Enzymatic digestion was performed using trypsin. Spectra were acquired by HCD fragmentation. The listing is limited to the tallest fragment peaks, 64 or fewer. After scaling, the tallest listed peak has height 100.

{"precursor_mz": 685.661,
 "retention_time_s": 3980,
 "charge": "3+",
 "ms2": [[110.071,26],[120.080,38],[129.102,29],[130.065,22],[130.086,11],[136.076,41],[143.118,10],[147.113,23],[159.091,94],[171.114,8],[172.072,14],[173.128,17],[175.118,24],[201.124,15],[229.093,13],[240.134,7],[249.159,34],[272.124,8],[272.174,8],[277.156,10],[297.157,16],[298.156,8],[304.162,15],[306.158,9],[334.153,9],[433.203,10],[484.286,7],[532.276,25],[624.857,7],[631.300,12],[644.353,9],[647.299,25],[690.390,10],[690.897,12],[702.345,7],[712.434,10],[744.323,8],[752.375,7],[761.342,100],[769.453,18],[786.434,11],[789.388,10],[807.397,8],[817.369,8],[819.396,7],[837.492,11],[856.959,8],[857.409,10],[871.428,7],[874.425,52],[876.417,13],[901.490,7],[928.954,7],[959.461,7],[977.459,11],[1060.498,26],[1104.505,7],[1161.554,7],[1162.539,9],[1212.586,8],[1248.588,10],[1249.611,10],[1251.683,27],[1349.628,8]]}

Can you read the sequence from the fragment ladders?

The precursor's neutral mass is 2053.961 Da, given m/z 685.661 and charge 3+.

y ladder as read from the C-terminus, with water plus a proton (19.018) as the base:
y1 175.118: +156.100 = R
y2 304.162: +129.044 = E
y3 433.203: +129.041 = E
y4 532.276: +99.073 = V
y5 647.299: +115.023 = D
y6 761.342: +114.043 = N
y7 874.425: +113.083 = L/I
y8 1060.498: +186.073 = W
y9 1161.554: +101.056 = T
y10 1248.588: +87.034 = S
y11 1349.628: +101.040 = T
Subtracting the last y ion from MH+: 705.34 = a gap that this step does not resolve

Beginning at a proton (1.007), read the b ions from the N-terminus:
b2 277.156: +276.149 = a gap consistent with L/I + Y
b 807.397: +530.241 = a gap that this step does not resolve

Joining the ladders at b 277.156 and y 1349.628: 429.19 = a gap that this step does not resolve

Putting the steps together: <gap 276.149><gap 429.19>TSTWLNDVEER. This is not a full sequence. Each L may be isoleucine.

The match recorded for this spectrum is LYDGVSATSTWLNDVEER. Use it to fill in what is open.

276.149 Da is LY, whose residues add up to 276.147.
429.19 Da is DGVSA, whose residues add up to 429.186.
Calculated mass 2053.959 Da; observed 2053.961 Da.

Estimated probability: 99%
Marked peaks: 175.118 y1, 304.162 y2, 433.203 y3, 532.276 y4, 647.299 y5, 761.342 y6, 874.425 y7, 1060.498 y8, 1161.554 y9, 1248.588 y10, 1349.628 y11, 277.156 b2, 807.397 b8, 744.323 y6-NH3, 857.409 y7-NH3, 789.388 b8-H2O, 876.417 b9-H2O, 977.459 b10-H2O, 249.159 a2, 272.124 int DGV, 136.076 imm(Y), 159.091 imm(W)